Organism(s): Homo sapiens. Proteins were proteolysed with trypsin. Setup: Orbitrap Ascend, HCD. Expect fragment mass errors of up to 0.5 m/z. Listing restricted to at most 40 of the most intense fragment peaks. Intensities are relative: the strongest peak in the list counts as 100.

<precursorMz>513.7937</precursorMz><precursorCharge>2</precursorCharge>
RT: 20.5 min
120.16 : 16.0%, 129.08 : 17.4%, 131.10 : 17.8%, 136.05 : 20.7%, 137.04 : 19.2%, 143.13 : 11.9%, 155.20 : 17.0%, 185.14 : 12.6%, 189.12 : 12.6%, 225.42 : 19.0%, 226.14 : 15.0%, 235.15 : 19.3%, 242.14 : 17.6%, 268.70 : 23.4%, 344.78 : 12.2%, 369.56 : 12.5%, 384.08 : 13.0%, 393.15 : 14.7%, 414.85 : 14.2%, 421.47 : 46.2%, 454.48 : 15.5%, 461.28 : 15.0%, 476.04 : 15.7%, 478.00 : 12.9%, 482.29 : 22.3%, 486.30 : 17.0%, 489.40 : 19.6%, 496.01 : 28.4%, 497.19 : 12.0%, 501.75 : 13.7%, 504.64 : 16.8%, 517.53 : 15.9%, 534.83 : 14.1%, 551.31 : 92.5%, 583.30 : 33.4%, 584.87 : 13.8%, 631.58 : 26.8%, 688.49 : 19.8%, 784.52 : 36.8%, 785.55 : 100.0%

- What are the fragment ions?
  y1 +K[+8.0142] (155.20) | y4 +GLE (454.48) | y5 +P (551.31) | y6 +H (688.49) | y6²⁺ (344.78) | y7 +P (785.55) | b2 +LQ (242.14)

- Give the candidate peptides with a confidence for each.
  LQPHPGLEK[+8.0142] [99%]

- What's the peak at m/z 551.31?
  The signal at m/z 551.31 corresponds to y5, namely the last 5 residues (PGLEK), charge 1+.